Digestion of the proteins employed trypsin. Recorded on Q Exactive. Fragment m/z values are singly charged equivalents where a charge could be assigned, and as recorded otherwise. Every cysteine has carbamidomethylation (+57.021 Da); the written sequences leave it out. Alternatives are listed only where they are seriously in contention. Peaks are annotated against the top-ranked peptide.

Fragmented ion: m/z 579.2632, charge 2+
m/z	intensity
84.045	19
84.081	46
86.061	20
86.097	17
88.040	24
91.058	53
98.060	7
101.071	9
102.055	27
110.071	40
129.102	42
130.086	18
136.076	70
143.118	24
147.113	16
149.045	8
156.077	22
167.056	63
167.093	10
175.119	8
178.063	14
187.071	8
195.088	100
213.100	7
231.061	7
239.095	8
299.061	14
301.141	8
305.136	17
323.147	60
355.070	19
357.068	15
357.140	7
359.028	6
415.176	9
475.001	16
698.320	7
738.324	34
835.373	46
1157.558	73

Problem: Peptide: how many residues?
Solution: Residues: 11.

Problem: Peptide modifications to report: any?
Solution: None.

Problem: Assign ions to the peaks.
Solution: 156.08 y1, 213.10 y2, 415.18 y4, 738.32 y7, 835.37 y8, 195.09 b2, 323.15 b3, 305.14 b3-18, 167.09 a2, 84.05 immonium E-18, 101.07 immonium Q, 102.06 immonium E, 110.07 immonium H

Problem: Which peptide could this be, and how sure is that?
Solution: GHQPPPEMAGH (99%)

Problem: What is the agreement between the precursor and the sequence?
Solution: Calculated m/z 579.2615 implies an error of +3.0 ppm.

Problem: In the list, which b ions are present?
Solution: b2 and b3.

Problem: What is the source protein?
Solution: Calsyntenin-3 (CLSTN3, Q9BQT9), residues 823 to 833.

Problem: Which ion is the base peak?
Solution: It is b2 at m/z 195.088: the first 2 residues (GH), charge 1+.